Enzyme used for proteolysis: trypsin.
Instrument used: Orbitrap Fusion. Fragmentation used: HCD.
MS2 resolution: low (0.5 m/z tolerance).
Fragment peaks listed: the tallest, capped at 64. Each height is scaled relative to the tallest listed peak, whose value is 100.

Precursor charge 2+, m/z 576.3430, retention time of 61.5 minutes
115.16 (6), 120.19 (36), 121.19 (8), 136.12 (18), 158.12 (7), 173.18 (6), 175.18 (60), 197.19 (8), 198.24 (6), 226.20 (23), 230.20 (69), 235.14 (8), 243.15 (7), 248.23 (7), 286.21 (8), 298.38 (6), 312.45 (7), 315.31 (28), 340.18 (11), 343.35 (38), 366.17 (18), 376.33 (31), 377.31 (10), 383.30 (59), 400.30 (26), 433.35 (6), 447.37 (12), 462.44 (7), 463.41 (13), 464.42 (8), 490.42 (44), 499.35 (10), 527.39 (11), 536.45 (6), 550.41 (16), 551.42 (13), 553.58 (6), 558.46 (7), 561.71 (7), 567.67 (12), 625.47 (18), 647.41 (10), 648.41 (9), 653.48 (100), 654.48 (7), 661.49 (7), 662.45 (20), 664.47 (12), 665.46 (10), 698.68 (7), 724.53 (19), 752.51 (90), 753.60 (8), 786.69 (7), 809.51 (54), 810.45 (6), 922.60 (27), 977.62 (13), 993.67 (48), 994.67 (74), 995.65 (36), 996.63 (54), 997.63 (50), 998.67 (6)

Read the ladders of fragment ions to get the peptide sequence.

Taking the precursor at m/z 576.3430 with its charge of 2+, we get a neutral mass of 1150.671 Da.

y series, reading in from the C-terminus, initial value water plus a proton (19.018):
y1 175.18: +156.16 = R
y3 400.30: +225.12 = tentatively P + Q, order unknown
y4 499.35: +99.05 = V
y5 662.45: +163.10 = Y
y6 809.51: +147.06 = F
End of the y ladder to MH+: 342.17 = L/I with the terminal +229.16

b ladder (N-terminus first), start = proton (1.007):
b1 343.35: +342.34 = L/I with the terminal +229.16
b2 490.42: +147.07 = F
b3 653.48: +163.06 = Y
b4 752.51: +99.03 = V
b6 977.62: +225.11 = tentatively P + Q, order unknown
End of the b ladder to MH+ - H2O: 156.05 = R

Combined: [TMT6plex]-LFYV[225.11 Da]R. These steps give only the mass of each gap. Each L may be isoleucine.

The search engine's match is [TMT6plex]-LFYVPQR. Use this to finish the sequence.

225.11 Da is PQ, whose residues add up to 225.111.
Peptide mass: 1150.670 Da (calculated).

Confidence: confident, 98%
Interpreted peaks: y_1 = 175.18, y_3 = 400.30, y_4 = 499.35, y_5 = 662.45, y_6 = 809.51, b_1 = 343.35, b_2 = 490.42, b_3 = 653.48, b_4 = 752.51, b_6 = 977.62, y_1-NH3 = 158.12, y_2-NH3 = 286.21, y_3-NH3 = 383.30, a_1 = 315.31, a_2 = 462.44, a_3 = 625.47, a_4 = 724.53, precursor-H2O++ = 567.67, F immonium = 120.19, Y immonium = 136.12, b_3 isotope = 654.48, b_4 isotope = 753.60, y_6 isotope = 810.45